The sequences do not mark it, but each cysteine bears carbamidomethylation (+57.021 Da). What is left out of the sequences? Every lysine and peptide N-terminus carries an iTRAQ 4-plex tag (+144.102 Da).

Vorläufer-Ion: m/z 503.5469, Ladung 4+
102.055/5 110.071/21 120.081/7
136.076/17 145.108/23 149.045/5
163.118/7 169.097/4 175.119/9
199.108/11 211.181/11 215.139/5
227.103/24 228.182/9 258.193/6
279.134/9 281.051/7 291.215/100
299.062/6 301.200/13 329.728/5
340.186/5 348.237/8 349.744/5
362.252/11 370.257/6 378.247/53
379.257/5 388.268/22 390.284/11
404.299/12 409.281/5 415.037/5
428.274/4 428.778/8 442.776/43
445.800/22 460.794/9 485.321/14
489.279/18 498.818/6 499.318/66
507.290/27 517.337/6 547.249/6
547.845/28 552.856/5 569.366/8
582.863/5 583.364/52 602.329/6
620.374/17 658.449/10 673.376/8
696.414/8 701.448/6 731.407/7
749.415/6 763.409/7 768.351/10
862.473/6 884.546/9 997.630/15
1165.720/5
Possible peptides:
1. IQKPELPAPELESK [probable]
PTMs: only the fixed ones
Calculated monoisotopic mass: 2010.1727 Da
Error: -7.0 ppm
Share of listed intensity explained: 62%
Bonds covered: 11 of 13
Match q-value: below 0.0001
Organism: Mus musculus
Peak annotations:
102.055: immonium E
145.108: intact tag
169.097: int PA
199.108: int PE-CO
227.103: int PE
258.193: b1
291.215: y1
329.728: b3++
340.186: int PEL
370.257: int KP
378.247: y2
442.776: b5++
489.279: y3-H2O
499.318: b6++
507.290: y3
547.845: b7++
583.364: b8++
620.374: y4
658.449: b3
696.414: b10++
731.407: y5-H2O
749.415: y5
884.546: b5
997.630: b6
1165.720: b8

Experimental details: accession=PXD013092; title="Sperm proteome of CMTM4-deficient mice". The analysed material came from Mus musculus. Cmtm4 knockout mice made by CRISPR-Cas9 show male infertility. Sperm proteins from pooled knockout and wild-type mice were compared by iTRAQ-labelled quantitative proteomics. Experimental condition: material: sperm; itraq mix: Cmtm4 knockout and wild type. The proteins were cleaved with trypsin. The data come from Q Exactive.